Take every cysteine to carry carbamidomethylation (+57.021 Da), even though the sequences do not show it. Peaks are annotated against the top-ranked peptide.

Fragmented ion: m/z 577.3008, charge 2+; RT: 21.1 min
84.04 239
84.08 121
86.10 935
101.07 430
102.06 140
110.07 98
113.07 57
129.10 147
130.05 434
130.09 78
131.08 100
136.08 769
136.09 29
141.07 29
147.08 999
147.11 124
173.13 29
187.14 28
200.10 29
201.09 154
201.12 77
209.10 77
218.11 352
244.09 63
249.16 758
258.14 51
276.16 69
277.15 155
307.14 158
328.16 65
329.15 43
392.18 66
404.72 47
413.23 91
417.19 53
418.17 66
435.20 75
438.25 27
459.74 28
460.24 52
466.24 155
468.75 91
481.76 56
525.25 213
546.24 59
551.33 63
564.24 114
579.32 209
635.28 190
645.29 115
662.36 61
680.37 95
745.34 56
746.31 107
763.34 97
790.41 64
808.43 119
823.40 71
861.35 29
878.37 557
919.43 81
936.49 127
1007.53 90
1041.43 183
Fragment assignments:
- 147.08: y1 +Q
- 218.11: y2 +A
- 201.12: b2 +LS
- 466.24: b4 +QH
- 579.32: b5 +I
- 680.37: b6 +T
- 808.43: b7 +Q
- 404.72: b7++
- 936.49: b8 +Q
- 468.75: b8++
- 1007.53: b9 +A
- 130.05: y1-NH3
- 200.10: y2-H2O
- 201.09: y2-NH3
- 328.16: y3-H2O
- 329.15: y3-NH3
- 662.36: b6-H2O
- 790.41: b7-H2O
- 459.74: b8-H2O++
- 460.24: b8-NH3++
- 173.13: a2
- 438.25: a4
- 551.33: a5
- 84.04: imm Q-NH3
- 86.10: imm L/I
- 101.07: imm Q
- 110.07: imm H
Call: LSQHITQQAQ - 99%
Modifications: none | Calculated monoisotopic mass: 1152.5887 Da | Bonds covered: 7 of 9 | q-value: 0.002 | From protein: SUN domain protein (GL50803_0061270, A0A644F037) | Residues: 611-620 | Protein's organism: Giardia intestinalis | Cleavage: one end was not made by the enzyme | Residues whose order the peaks leave open: L1-S2, Q3-H4

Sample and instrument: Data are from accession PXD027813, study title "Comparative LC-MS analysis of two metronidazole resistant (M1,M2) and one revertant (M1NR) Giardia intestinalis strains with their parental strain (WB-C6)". Material from Giardia lamblia ATCC 50803 was analysed. Conditions of this sample: material: trophozoite cells; medium: TYI-S-33; strain: WB-C6; genotype: parental, metronidazole sensitive. Cleavage enzyme: trypsin. Instrument and fragmentation method: Q Exactive Plus, HCD.